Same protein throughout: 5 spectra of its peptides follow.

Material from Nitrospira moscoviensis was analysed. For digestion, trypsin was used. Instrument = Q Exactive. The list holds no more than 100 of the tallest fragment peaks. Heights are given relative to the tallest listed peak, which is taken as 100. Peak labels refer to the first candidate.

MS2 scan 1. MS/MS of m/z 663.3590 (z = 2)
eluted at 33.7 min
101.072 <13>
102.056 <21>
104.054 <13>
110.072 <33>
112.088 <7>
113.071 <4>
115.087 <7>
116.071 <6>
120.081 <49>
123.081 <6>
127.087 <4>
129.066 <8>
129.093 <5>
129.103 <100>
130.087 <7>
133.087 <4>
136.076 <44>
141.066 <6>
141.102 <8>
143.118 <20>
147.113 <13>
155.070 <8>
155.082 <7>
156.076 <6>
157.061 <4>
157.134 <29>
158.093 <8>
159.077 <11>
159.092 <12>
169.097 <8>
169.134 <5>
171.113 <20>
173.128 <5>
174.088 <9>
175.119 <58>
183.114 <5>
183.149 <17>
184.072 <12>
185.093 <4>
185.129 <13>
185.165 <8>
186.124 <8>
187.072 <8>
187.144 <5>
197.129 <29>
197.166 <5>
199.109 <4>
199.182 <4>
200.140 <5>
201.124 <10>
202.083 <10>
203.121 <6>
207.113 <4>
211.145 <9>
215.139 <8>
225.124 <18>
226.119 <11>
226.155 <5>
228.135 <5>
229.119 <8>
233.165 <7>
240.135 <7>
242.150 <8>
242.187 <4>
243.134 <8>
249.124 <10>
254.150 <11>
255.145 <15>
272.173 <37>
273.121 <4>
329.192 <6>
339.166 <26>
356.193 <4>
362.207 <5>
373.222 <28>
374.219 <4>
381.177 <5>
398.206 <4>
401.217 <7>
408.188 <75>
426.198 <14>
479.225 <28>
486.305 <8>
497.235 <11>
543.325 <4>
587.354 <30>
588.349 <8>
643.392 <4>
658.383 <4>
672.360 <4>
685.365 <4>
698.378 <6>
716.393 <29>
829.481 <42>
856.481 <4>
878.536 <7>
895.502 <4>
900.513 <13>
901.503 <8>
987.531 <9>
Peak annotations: b4-H2O 408.188, y1 175.119, y7 829.481, y2 272.173, y5 587.354, a2 197.129, y6 716.393, y3 373.222, b5-H2O 479.225, b3 339.166, immonium E 102.056, b2 225.124, y2-NH3 255.145, b4 426.198, y8 900.513, immonium Q 101.072, b5 497.235, y1-NH3 158.093, y4 486.305, immonium R-NH3 112.088, y6-H2O 698.378, a4 398.206, y3-NH3 356.193, internal-NSA 273.121, b2-H2O 207.113
Likeliest peptide: (-17.03)-QINSALETLTPR
Estimated confidence: confident, 99%

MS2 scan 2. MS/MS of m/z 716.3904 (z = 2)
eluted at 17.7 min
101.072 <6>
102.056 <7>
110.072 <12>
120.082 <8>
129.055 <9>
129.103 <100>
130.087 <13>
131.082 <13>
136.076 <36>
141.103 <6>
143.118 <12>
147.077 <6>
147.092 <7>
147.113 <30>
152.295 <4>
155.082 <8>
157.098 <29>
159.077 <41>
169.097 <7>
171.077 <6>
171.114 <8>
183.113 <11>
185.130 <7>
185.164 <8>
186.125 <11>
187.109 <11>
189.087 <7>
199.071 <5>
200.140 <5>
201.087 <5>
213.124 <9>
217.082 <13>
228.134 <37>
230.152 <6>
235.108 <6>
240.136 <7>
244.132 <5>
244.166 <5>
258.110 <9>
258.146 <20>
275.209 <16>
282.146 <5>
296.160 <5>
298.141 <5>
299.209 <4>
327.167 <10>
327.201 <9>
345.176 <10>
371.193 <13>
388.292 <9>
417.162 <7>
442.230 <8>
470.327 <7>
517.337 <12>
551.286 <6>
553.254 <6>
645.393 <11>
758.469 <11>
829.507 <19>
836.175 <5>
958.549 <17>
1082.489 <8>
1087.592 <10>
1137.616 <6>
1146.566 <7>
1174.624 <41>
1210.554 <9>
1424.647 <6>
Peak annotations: y1-H2O 129.103, b2 159.077, y10 1174.624, y1 147.113, b3 258.146, y7 829.507, y8 958.549, y2 275.209, y1-NH3 130.087, a2 131.082, internal-LQE 371.193, y4 517.337, y6 758.469, y5 645.393, b4 345.176, b4-H2O 327.167, y9 1087.592, y3 388.292, internal-EALQ 442.230, b3-H2O 240.136, immonium E 102.056, internal-SEEA 417.162, immonium Q 101.072, a3 230.152
Likeliest peptide: TGVSEEALQEIKK
Estimated confidence: confident, 99%

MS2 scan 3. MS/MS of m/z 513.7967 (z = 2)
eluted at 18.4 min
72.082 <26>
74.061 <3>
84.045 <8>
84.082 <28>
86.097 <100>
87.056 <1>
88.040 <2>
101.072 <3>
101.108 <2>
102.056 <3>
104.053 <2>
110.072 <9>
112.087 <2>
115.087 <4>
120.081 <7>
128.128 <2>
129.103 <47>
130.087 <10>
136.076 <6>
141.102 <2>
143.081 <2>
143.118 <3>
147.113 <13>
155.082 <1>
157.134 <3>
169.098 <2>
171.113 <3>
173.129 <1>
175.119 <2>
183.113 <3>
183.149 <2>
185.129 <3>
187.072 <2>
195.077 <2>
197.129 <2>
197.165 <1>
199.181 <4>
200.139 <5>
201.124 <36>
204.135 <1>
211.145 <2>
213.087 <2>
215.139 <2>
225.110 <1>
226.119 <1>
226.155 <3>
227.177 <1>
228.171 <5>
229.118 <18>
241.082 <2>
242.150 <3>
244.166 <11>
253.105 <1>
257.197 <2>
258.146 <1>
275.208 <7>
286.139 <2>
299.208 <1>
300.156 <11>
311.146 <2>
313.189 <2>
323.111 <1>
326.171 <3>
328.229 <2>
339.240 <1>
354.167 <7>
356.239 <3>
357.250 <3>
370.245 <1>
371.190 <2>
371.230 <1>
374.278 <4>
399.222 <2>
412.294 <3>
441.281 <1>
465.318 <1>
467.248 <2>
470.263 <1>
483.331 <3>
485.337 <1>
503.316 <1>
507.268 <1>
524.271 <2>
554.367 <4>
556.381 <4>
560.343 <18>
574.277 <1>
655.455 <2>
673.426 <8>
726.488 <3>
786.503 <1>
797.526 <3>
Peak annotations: immonium L/I 86.097, y1-H2O 129.103, internal-EV-CO 201.124, immonium K-NH3 84.082, immonium V 72.082, y5 560.343, internal-EV 229.118, y1 147.113, internal-LGE 300.156, y1-NH3 130.087, y6 673.426, a1 84.045, y2 275.208, b3 354.167, internal-VK 228.171, y3 374.278, internal-LL-CO 199.181, internal-LG-CO 143.118, immonium E 102.056, internal-LG 171.113, a3 326.171, y3-NH3 357.250, immonium Q 101.072, b2 241.082, internal-GE 187.072, immonium K 101.108, internal-GEV 286.139, y2-H2O 257.197, a2 213.087, b5 524.271, internal-LGEV 399.222, b4 467.248, y4 503.316, internal-LL 227.177, y7 786.503
Likeliest peptide: (-17.03)-QELLGEVKK
Estimated confidence: confident, 99%

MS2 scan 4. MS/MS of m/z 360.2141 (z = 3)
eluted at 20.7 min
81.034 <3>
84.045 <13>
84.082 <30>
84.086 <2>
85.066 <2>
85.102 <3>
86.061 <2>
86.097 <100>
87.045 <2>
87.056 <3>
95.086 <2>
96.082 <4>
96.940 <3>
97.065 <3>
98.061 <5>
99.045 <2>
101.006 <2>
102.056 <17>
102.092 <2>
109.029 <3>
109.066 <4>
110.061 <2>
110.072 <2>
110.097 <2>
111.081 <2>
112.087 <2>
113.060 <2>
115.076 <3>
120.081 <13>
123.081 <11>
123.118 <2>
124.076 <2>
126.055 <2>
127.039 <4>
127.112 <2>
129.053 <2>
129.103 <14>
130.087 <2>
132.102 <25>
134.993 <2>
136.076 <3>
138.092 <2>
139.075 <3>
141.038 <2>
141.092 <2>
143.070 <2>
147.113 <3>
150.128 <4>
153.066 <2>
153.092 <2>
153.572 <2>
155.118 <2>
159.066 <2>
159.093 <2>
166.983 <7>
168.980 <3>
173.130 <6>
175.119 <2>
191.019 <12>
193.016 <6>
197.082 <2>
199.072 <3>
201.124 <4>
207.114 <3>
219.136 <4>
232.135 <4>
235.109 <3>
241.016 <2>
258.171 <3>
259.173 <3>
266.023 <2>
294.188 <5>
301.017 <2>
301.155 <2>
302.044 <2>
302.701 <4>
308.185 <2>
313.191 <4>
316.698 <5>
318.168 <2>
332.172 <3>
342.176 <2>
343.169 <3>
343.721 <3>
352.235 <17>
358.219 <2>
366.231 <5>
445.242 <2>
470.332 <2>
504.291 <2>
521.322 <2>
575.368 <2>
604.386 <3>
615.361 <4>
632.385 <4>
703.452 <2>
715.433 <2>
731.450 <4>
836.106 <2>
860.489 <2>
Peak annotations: immonium L/I 86.097, immonium K-NH3 84.082, y1 132.102, immonium E 102.056, immonium E-H2O 84.045, immonium F 120.081, b5^2 316.698, b6^2 366.231, y2 219.136, b5-NH3 615.361, b6 731.450, b5 632.385, y2-H2O 201.124, b7 860.489, internal-LRSF 504.291, immonium R-NH3 112.087, b5-NH3^2 308.185
Likeliest peptide: KLRSFVESL
Estimated confidence: probable, 90%

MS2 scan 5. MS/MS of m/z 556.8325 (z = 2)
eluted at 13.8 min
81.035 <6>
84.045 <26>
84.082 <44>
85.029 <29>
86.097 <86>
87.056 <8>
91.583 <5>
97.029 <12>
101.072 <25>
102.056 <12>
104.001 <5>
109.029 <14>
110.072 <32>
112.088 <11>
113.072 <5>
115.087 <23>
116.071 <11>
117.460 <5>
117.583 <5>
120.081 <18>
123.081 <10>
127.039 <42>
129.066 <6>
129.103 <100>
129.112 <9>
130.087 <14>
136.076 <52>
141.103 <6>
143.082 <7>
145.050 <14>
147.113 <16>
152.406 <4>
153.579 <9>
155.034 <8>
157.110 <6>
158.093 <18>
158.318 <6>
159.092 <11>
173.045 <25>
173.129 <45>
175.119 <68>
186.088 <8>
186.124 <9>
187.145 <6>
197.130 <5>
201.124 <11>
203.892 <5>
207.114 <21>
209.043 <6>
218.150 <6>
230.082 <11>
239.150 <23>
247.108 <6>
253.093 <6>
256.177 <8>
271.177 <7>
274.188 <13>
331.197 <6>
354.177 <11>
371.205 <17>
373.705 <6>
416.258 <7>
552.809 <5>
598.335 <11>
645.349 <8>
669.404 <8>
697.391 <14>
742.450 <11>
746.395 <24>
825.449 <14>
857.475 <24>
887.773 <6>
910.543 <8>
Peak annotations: immonium L/I 86.097, y1 175.119, immonium Q-NH3 84.045, immonium Q 101.072, y7 857.475, b2-NH3 239.150, y1-NH3 158.093, b3 371.205, b7 825.449, b6 697.391, b3-NH3 354.177, b5 598.335, y6 742.450, immonium R 129.112, a6 669.404, b2 256.177, y3 416.258, y2-NH3 271.177
Likeliest peptide: VRDLNVQIR
Estimated confidence: confident, 99%

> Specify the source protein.
RNA polymerase sigma factor SigA (rpoD, A0A0K2G9K6).

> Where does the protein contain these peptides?
QELLGEVKK (4-12), VRDLNVQIR (264-272), TGVSEEALQEIKK (313-325), QINSALETLTPR (534-545), KLRSFVESL (597-605).

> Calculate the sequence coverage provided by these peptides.
52 of 605 residues; coverage 9%.